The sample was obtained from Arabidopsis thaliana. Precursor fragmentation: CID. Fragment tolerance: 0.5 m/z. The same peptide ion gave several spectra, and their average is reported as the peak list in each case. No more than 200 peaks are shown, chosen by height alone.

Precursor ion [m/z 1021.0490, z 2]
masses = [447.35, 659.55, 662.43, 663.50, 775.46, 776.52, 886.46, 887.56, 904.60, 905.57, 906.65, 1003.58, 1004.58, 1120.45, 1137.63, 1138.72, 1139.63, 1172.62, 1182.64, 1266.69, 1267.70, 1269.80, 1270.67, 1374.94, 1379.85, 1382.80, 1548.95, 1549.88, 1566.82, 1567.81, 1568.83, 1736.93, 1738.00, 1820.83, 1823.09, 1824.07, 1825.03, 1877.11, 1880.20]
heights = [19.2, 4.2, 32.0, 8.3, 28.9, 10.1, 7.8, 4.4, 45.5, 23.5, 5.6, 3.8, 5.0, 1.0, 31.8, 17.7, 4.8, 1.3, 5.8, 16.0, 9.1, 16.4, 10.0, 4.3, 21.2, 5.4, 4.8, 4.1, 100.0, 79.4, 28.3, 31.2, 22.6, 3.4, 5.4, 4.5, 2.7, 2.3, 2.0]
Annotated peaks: 447.35 = a2+; 659.55 = b4+; 662.43 = y6+; 663.50 = y6+ iso1; 775.46 = y7+; 776.52 = y7+ iso1; 886.46 = y8-H2O+; 904.60 = y8+; 905.57 = y8+ iso1; 1004.58 = b7-H2O+; 1137.63 = b8+; 1138.72 = b8+ iso1; 1182.64 = y10+; 1266.69 = b9+; 1267.70 = b9+ iso1; 1269.80 = y11+; 1270.67 = y11+ iso1; 1379.85 = b10+; 1382.80 = y12+; 1548.95 = y14-H2O+; 1566.82 = y14+; 1567.81 = y14+ iso1
Peptide: (itraq8)-GLPSLSYDELPSFVGR
Match confidence: 90%
Mods: an iTRAQ 8-plex tag on the N-terminus; Chemical formula: C86[13C]7H145N22[15N]O28; Calculated monoisotopic mass: 2040.0835 Da; Explained intensity: 79%; Cleavages seen: 7 of 15; Protein: UDP-glycosyltransferase 74B1 (UGT74B1, O48676); Protein's organism: Arabidopsis thaliana; Order not fixed by the main ion series: G1-L2, P3-S4, Y7-D8, P11-R16